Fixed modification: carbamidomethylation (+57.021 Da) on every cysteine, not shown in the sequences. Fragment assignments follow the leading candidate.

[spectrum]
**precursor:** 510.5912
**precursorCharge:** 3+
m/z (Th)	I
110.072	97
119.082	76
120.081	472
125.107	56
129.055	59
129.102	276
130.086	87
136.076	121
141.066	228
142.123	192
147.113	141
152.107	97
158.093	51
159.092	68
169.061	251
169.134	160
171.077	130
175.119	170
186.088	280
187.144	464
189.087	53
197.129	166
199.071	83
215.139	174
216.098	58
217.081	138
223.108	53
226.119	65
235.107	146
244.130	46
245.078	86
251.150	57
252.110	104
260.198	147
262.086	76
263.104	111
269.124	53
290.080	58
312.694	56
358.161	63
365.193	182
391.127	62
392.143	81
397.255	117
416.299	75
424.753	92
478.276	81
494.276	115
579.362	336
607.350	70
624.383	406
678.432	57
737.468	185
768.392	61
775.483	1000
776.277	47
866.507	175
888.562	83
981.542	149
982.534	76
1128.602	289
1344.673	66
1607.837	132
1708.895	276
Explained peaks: 147.11 -> y1 +K, 260.20 -> y2 +L, 397.26 -> y3 +H, 624.38 -> y5 +IN, 312.69 -> y5(2+), 737.47 -> y6 +L, 866.51 -> y7 +E, 981.54 -> y8 +D, 1128.60 -> y9 +F, 1344.67 -> y11 +TD, 186.09 -> b2 +AN, 129.10 -> y1-H2O, 130.09 -> y1-NH3, 494.28 -> y4-NH3, 607.35 -> y5-NH3, 424.75 -> y7-H2O(2+), 169.06 -> b2-NH3, 269.12 -> b3-H2O, 776.28 -> b7-NH3, 158.09 -> a2, 358.16 -> internal DEL, 365.19 -> internal INH, 392.14 -> internal FDE, 478.28 -> internal LINH, 110.07 -> imm(H), 120.08 -> imm(F)
Matches:
1. ANTDFDELINHLK (confident)
Elemental formula: C67H104N18O23; Precursor mass error: -0.3 ppm; Bond coverage: 9 of 12; Protein: Uncharacterized protein (NEMVEDRAFT_v1g245598, A7SJ55); Residues: 52-64; Taxon: Nematostella vectensis; Measured neutral mass: 1528.752 Da; Order not fixed by the main ion series: A1-N2, T3-D4, I9-N10

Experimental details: The sample was prepared from Nematostella vectensis. The digestion used trypsin. Measurements were performed with Q Exactive as the instrument. Fragments with a clear isotope pattern were recalculated as singly charged ions.